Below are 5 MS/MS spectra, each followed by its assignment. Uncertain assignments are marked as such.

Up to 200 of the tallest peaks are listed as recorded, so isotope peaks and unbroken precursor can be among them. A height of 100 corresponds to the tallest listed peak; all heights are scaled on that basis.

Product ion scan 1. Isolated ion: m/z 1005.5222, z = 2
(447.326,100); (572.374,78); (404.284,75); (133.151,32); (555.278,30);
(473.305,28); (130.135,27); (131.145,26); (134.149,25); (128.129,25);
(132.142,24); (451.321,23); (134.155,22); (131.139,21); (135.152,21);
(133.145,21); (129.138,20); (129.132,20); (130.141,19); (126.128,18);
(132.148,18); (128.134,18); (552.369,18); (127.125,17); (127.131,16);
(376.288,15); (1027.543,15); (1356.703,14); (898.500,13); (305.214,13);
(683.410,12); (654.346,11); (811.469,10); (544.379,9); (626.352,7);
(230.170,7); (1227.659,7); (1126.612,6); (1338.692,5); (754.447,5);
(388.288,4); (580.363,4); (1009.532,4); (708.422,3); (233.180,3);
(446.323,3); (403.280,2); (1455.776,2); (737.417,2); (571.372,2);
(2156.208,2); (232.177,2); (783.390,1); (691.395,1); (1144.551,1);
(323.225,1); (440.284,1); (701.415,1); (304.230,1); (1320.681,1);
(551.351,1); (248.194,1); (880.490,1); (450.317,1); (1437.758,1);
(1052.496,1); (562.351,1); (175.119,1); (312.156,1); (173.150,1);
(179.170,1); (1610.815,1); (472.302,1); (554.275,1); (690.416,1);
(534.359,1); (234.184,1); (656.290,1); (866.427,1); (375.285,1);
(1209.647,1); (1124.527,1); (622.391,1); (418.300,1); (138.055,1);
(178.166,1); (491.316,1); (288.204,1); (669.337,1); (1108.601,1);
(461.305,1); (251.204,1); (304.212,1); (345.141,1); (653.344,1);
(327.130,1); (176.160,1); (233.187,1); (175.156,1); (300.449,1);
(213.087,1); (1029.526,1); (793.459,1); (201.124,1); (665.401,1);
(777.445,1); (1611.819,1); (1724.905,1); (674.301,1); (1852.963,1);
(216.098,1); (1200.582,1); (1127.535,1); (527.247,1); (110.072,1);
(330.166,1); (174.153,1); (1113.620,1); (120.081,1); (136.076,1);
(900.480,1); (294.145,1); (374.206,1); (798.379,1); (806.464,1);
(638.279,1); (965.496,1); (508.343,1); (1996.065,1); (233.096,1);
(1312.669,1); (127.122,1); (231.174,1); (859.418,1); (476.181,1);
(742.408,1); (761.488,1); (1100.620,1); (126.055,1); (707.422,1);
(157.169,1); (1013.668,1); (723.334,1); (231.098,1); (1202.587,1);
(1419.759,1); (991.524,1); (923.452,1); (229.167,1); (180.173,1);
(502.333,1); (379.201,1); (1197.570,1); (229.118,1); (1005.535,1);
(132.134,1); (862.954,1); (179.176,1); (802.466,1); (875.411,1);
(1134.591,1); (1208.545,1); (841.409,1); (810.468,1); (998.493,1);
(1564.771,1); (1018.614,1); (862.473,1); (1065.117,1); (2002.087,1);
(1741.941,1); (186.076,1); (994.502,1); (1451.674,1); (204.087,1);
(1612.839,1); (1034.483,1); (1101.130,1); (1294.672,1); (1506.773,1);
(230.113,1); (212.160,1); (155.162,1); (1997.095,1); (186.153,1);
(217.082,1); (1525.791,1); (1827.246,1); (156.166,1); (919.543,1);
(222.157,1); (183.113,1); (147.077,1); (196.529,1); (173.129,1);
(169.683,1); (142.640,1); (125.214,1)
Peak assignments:
| m/z | ion |
|---|---|
| 451.321 | y1 +K[+304.2071] |
| 552.369 | y2 +T |
| 683.410 | y3 +M |
| 754.447 | y4 +A |
| 811.469 | y5 +G |
| 898.500 | y6 +S |
| 1027.543 | y7 +E |
| 1126.612 | y8 +V |
| 1227.659 | y9 +T |
| 1356.703 | y10 +E |
| 1455.776 | y11 +V |
| 404.284 | b1 +[+304.2071]-V |
| 555.278 | b2 +C[+47.9847] |
| 654.346 | b3 +V |
| 783.390 | b4 +E |
| 534.359 | y2-H2O |
| 665.401 | y3-H2O |
| 737.417 | y4-NH3 |
| 793.459 | y5-H2O |
| 880.490 | y6-H2O |
| 1009.532 | y7-H2O |
| 1108.601 | y8-H2O |
| 1209.647 | y9-H2O |
| 1338.692 | y10-H2O |
| 1437.758 | y11-H2O |
| 866.427 | b5-H2O |
| 965.496 | b6-H2O |
| 376.288 | a1 |
| 626.352 | a3 |
| 173.129 | internal TV-CO |
| 183.113 | internal TV-H2O |
| 201.124 | internal TV |
| 213.087 | internal ET-H2O |
| 216.098 | internal SGA |
| 217.082 | internal ES |
| 229.118 | internal VE |
| 231.098 | internal ET |
| 233.096 | internal MT |
| 312.156 | internal VET-H2O |
| 330.166 | internal VET |
| 345.141 | internal ESGA |
| 305.214 | intact tag |
| 126.128 | tag reporter |
| 127.122 | tag reporter |
| 127.125 | tag reporter |
| 127.131 | tag reporter |
| 128.129 | tag reporter |
| 128.134 | tag reporter |
| 129.132 | tag reporter |
| 129.138 | tag reporter |
| 130.135 | tag reporter |
| 130.141 | tag reporter |
| 131.139 | tag reporter |
| 131.145 | tag reporter |
| 132.134 | tag reporter |
| 132.142 | tag reporter |
| 132.148 | tag reporter |
| 133.145 | tag reporter |
| 133.151 | tag reporter |
| 134.149 | tag reporter |
| 134.155 | tag reporter |
| 135.152 | tag reporter |
Best candidate: [+304.2071]-VC[+47.9847]VETVESGAMTK[+304.2071]
Estimated confidence: 40%

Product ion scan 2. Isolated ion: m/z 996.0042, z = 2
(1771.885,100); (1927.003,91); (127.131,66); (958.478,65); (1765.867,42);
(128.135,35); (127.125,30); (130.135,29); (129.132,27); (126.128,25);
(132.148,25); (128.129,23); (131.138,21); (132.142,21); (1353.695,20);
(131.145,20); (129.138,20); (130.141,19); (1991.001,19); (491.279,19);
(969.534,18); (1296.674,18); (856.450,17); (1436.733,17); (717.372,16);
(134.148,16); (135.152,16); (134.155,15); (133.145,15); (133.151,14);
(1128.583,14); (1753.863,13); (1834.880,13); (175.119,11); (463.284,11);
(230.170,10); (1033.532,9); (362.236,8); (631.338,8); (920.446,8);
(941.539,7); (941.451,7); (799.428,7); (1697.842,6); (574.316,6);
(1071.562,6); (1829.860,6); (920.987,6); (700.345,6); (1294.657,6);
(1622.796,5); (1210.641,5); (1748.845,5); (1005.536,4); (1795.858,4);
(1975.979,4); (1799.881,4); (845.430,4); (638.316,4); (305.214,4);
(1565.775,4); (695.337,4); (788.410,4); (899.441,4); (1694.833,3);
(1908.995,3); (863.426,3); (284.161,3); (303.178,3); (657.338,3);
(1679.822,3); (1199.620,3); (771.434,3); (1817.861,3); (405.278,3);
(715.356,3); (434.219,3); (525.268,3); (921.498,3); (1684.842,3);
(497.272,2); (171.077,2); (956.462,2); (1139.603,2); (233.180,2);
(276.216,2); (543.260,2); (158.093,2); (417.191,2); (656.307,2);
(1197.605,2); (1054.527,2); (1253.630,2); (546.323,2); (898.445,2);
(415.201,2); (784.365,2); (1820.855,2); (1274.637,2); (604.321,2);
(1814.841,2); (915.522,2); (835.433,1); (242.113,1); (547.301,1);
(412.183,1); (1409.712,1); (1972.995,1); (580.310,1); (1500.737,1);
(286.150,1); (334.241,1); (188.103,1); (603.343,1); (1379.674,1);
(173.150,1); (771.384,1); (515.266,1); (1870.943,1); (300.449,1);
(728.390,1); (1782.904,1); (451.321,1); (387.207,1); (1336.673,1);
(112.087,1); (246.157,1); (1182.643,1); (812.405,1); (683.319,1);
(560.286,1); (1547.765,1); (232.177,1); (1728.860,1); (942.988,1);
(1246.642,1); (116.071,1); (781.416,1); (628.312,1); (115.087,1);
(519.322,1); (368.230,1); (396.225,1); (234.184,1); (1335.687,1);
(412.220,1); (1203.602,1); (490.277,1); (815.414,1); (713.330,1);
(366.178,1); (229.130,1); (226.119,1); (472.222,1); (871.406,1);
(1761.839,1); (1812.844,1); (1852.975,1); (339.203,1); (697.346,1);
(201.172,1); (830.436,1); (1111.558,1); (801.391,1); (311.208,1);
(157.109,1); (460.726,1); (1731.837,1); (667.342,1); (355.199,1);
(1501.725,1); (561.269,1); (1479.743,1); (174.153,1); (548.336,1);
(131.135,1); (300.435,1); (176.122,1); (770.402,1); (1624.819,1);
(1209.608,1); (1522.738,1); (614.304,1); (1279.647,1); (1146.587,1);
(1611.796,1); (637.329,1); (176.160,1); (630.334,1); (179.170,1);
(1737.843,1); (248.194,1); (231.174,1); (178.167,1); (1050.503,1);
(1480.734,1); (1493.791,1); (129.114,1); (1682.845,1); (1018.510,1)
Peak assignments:
| m/z | ion |
|---|---|
| 175.119 | y1 +R |
| 246.157 | y2 +A |
| 303.178 | y3 +G |
| 434.219 | y4 +M |
| 547.301 | y5 +L |
| 604.321 | y6 +G |
| 717.372 | y7 +P(+15.99) |
| 788.410 | y8 +A |
| 845.430 | y9 +G |
| 958.478 | y10 +P(+15.99) |
| 1071.562 | y11 +I |
| 1128.583 | y12 +G |
| 1199.620 | y13 +A |
| 1296.674 | y14 +P |
| 1353.695 | y15 +G |
| 1500.737 | y16 +M(+15.99) |
| 362.236 | b1 +(+304.21)-G |
| 491.279 | b2 +E |
| 638.316 | b3 +M(+15.99) |
| 695.337 | b4 +G |
| 863.426 | b6 +PA |
| 920.446 | b7 +G |
| 1033.532 | b8 +I |
| 1146.587 | b9 +P(+15.99) |
| 1203.602 | b10 +G |
| 1274.637 | b11 +A |
| 157.109 | y1-H2O |
| 158.093 | y1-NH3 |
| 229.130 | y2-NH3 |
| 286.150 | y3-NH3 |
| 417.191 | y4-NH3 |
| 700.345 | y7-NH3 |
| 771.384 | y8-NH3 |
| 941.451 | y10-NH3 |
| 1054.527 | y11-NH3 |
| 1111.558 | y12-NH3 |
| 1279.647 | y14-NH3 |
| 1336.673 | y15-NH3 |
| 1436.733 | y16-CH4SO |
| 1565.775 | y17-CH4SO |
| 574.316 | b3-CH4SO |
| 631.338 | b4-CH4SO |
| 728.390 | b5-CH4SO |
| 799.428 | b6-CH4SO |
| 856.450 | b7-CH4SO |
| 969.534 | b8-CH4SO |
| 1139.603 | b10-CH4SO |
| 1210.641 | b11-CH4SO |
| 1493.791 | b14-CH4SO |
| 334.241 | a1 |
| 463.284 | a2 |
| 667.342 | a4 |
| 835.433 | a6 |
| 1005.536 | a8 |
| 1246.642 | a11 |
| 1991.001 | prec |
| 226.119 | internal GPA |
| 242.113 | internal P(+15.99)GA |
| 284.161 | internal GIP(+15.99) |
| 339.203 | internal PAGI |
| 355.199 | internal AGIP(+15.99) |
| 412.183 | internal P(+15.99)GAP(+15.99)G |
| 415.201 | internal P(+15.99)GLM |
| 472.222 | internal P(+15.99)GLMG |
| 525.268 | internal P(+15.99)GAP(+15.99)GL |
| 543.260 | internal P(+15.99)GLMGA |
| 112.087 | Imm-R-NH3 |
| 129.114 | Imm-R |
| 305.214 | intact tag |
| 126.128 | tag reporter |
| 127.125 | tag reporter |
| 127.131 | tag reporter |
| 128.129 | tag reporter |
| 128.135 | tag reporter |
| 129.132 | tag reporter |
| 129.138 | tag reporter |
| 130.135 | tag reporter |
| 130.141 | tag reporter |
| 131.135 | tag reporter |
| 131.138 | tag reporter |
| 131.145 | tag reporter |
| 132.142 | tag reporter |
| 132.148 | tag reporter |
| 133.145 | tag reporter |
| 133.151 | tag reporter |
| 134.148 | tag reporter |
| 134.155 | tag reporter |
| 135.152 | tag reporter |
| 176.122 | y1 isotope |
Best candidate: (+304.21)-GEM(+15.99)GPAGIP(+15.99)GAP(+15.99)GLMGAR
Estimated confidence: 75%

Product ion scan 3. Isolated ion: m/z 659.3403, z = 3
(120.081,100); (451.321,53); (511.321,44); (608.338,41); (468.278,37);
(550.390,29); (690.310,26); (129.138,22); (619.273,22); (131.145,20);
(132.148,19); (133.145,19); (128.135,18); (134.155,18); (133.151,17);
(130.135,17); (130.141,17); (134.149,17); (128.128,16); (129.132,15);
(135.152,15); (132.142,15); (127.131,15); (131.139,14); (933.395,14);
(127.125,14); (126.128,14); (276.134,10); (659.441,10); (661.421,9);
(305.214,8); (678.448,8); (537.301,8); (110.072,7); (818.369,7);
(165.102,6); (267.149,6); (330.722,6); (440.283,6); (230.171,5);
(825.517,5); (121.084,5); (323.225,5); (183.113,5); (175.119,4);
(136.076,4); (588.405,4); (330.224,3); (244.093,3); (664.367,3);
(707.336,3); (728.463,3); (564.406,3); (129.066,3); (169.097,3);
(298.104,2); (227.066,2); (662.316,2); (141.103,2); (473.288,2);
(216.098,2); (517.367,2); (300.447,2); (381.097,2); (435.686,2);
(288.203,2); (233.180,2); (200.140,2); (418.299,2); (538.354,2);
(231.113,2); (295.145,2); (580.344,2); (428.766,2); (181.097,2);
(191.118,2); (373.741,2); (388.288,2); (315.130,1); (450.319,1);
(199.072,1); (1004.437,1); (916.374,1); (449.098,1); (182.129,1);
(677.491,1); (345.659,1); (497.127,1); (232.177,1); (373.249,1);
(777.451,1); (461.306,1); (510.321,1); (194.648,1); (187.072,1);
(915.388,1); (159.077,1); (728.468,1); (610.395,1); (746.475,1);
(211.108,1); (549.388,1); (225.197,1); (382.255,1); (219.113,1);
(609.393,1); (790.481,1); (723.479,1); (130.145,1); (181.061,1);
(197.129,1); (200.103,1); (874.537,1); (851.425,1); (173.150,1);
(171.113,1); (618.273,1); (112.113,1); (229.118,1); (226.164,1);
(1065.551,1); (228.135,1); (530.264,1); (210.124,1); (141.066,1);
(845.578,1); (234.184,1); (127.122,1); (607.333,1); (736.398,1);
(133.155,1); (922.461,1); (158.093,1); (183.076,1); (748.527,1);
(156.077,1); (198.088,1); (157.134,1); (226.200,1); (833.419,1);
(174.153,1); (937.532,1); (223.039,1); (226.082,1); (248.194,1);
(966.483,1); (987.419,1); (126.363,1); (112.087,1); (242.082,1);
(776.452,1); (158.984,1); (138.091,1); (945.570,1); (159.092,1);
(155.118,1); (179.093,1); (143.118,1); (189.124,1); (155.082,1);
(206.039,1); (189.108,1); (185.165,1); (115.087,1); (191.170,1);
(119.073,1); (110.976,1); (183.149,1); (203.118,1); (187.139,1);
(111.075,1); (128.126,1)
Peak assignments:
| m/z | ion |
|---|---|
| 451.321 | y1 +K[+304.2071] |
| 226.164 | y1²⁺ |
| 550.390 | y2 +V |
| 678.448 | y3 +Q |
| 825.517 | y4 +F |
| 468.278 | b1 +[+304.2071]-Y |
| 619.273 | b2 +C[+47.9847] |
| 690.310 | b3 +A |
| 818.369 | b4 +Q |
| 933.395 | b5 +D |
| 1004.437 | b6 +A |
| 661.421 | y3-NH3 |
| 915.388 | b5-H2O |
| 916.374 | b5-NH3 |
| 440.283 | a1 |
| 662.316 | a3 |
| 159.077 | internal DA-CO |
| 187.072 | internal DA |
| 191.118 | internal AF-CO |
| 200.103 | internal AQ |
| 200.140 | internal QV-CO |
| 216.098 | internal QD-CO |
| 219.113 | internal AF |
| 223.039 | internal C[+47.9847]A |
| 228.135 | internal QV |
| 244.093 | internal QD |
| 267.149 | internal FF-CO |
| 276.134 | internal FQ |
| 295.145 | internal FF |
| 315.130 | internal AQD |
| 120.081 | Imm-F |
| 136.076 | Imm-Y |
| 305.214 | intact tag |
| 126.128 | tag reporter |
| 127.122 | tag reporter |
| 127.125 | tag reporter |
| 127.131 | tag reporter |
| 128.126 | tag reporter |
| 128.128 | tag reporter |
| 128.135 | tag reporter |
| 129.132 | tag reporter |
| 129.138 | tag reporter |
| 130.135 | tag reporter |
| 130.141 | tag reporter |
| 130.145 | tag reporter |
| 131.139 | tag reporter |
| 131.145 | tag reporter |
| 132.142 | tag reporter |
| 132.148 | tag reporter |
| 133.145 | tag reporter |
| 133.151 | tag reporter |
| 133.155 | tag reporter |
| 134.149 | tag reporter |
| 134.155 | tag reporter |
| 135.152 | tag reporter |
| 121.084 | Imm-F isotope |
Best candidate: [+304.2071]-YC[+47.9847]AQDAFFQVK[+304.2071]
Estimated confidence: 40%

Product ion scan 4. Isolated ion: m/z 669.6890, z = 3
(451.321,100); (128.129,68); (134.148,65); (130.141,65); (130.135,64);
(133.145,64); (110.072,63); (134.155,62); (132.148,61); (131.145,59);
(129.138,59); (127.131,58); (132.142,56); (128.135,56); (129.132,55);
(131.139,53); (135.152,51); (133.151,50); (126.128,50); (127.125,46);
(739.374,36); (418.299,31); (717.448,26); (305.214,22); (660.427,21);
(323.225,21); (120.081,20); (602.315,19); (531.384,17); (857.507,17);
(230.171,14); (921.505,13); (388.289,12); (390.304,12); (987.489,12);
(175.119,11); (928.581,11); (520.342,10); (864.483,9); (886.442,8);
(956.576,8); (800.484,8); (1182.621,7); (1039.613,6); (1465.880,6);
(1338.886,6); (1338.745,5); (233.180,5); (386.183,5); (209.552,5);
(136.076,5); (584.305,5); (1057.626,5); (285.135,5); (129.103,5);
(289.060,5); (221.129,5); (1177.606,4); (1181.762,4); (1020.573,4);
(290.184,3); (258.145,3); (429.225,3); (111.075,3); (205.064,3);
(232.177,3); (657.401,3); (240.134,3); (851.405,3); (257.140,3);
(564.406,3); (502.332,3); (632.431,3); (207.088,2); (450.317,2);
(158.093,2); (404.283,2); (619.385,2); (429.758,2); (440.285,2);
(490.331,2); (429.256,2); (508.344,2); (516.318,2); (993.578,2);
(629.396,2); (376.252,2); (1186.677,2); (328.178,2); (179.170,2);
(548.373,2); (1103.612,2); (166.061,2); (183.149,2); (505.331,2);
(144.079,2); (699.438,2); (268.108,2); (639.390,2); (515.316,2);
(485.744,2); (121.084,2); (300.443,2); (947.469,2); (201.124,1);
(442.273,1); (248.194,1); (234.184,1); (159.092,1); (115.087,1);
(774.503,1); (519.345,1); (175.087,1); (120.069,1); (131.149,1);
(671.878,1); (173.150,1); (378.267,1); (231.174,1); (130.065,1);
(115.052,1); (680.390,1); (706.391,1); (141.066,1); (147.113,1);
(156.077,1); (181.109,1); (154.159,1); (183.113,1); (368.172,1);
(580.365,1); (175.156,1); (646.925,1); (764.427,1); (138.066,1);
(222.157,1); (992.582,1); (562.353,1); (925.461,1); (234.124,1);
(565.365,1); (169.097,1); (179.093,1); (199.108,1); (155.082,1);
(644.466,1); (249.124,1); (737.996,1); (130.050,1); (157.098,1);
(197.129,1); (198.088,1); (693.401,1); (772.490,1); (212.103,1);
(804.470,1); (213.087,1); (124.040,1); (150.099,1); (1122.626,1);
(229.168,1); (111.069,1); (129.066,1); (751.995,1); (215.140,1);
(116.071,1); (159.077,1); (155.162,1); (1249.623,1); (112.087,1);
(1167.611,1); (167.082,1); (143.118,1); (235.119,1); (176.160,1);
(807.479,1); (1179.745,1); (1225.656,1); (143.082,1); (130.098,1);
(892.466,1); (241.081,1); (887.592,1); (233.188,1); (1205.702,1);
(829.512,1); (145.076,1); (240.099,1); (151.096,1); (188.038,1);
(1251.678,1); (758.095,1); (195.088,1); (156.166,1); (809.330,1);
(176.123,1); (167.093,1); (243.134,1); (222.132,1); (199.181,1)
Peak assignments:
| m/z | ion |
|---|---|
| 451.321 | y1 +K[+304.2071] |
| 602.315 | y2 +C[+47.9847] |
| 739.374 | y3 +H |
| 886.442 | y4 +F |
| 987.489 | y5 +T |
| 418.299 | b1 +[+304.2071]-I |
| 531.384 | b2 +L |
| 660.427 | b3 +E |
| 717.448 | b4 +G |
| 864.483 | b5 +M[+15.9949] |
| 921.505 | b6 +G |
| 1020.573 | b7 +V |
| 584.305 | y2-H2O |
| 699.438 | b4-H2O |
| 800.484 | b5-CH4SO |
| 857.507 | b6-CH4SO |
| 956.576 | b7-CH4SO |
| 1057.626 | b8-CH4SO |
| 1103.612 | b8-H2O |
| 390.304 | a1 |
| 632.431 | a3 |
| 992.582 | a7 |
| 129.103 | internal GV-CO |
| 157.098 | internal GV |
| 183.113 | internal VT-H2O |
| 201.124 | internal VT |
| 205.064 | internal GM[+15.9949] |
| 215.140 | internal LE-CO |
| 221.129 | internal TF-CO |
| 240.134 | internal GVT-H2O |
| 243.134 | internal LE |
| 249.124 | internal TF |
| 257.140 | internal FH-CO |
| 258.145 | internal GVT |
| 285.135 | internal FH |
| 289.060 | internal HC[+47.9847] |
| 368.172 | internal TFH-H2O |
| 386.183 | internal TFH |
| 110.072 | Imm-H |
| 120.081 | Imm-F |
| 305.214 | intact tag |
| 126.128 | tag reporter |
| 127.125 | tag reporter |
| 127.131 | tag reporter |
| 128.129 | tag reporter |
| 128.135 | tag reporter |
| 129.132 | tag reporter |
| 129.138 | tag reporter |
| 130.135 | tag reporter |
| 130.141 | tag reporter |
| 131.139 | tag reporter |
| 131.145 | tag reporter |
| 131.149 | tag reporter |
| 132.142 | tag reporter |
| 132.148 | tag reporter |
| 133.145 | tag reporter |
| 133.151 | tag reporter |
| 134.148 | tag reporter |
| 134.155 | tag reporter |
| 135.152 | tag reporter |
| 111.075 | Imm-H isotope |
| 121.084 | Imm-F isotope |
| 222.132 | internal TF-CO isotope |
Best candidate: [+304.2071]-ILEGM[+15.9949]GVTFHC[+47.9847]K[+304.2071]
Estimated confidence: 40%

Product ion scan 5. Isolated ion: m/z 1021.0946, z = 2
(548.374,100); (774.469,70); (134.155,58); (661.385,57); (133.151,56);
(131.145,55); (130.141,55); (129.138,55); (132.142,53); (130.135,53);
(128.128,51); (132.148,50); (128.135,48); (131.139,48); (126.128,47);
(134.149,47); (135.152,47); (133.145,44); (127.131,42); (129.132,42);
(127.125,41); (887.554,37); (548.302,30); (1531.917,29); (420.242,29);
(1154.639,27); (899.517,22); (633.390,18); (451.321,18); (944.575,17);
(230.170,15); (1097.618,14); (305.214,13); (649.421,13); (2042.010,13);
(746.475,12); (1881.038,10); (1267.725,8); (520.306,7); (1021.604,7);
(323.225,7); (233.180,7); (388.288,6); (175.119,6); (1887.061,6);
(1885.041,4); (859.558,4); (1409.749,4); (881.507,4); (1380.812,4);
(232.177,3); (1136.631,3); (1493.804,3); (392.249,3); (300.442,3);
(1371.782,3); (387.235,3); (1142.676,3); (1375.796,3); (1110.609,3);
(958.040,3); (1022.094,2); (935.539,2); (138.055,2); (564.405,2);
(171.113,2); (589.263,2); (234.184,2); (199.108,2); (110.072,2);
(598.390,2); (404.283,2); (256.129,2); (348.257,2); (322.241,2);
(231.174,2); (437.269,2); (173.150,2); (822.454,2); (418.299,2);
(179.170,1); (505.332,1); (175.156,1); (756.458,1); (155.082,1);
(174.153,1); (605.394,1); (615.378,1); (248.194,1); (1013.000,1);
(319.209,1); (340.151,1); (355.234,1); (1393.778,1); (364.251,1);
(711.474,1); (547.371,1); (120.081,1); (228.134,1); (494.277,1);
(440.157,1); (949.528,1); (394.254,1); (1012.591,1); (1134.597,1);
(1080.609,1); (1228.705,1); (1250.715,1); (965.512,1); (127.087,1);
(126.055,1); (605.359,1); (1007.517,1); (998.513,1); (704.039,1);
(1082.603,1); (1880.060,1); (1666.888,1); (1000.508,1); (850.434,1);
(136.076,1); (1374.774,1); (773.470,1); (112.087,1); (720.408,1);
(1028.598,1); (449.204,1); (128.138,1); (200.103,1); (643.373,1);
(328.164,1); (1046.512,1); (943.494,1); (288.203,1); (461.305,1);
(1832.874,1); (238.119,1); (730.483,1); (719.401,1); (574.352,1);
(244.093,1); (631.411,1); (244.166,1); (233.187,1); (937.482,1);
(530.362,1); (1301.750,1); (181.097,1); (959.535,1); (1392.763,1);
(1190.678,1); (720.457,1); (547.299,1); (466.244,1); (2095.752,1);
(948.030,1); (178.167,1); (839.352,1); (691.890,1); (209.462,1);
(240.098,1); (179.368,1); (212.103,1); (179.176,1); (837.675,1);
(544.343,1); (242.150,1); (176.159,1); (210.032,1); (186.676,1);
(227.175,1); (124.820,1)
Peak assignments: no ion series assigned
Best candidate: no peptide assigned

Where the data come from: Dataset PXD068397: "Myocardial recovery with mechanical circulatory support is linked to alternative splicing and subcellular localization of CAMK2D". The sample was prepared from Homo sapiens. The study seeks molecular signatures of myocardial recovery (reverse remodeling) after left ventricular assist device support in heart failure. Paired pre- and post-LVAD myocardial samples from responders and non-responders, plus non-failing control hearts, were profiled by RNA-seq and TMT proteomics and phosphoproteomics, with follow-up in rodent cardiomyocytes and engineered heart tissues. The peptides come from proteins digested with trypsin. Acquisition was done on Q Exactive HF-X. Charge deconvolution was applied to those fragments whose charge was readable.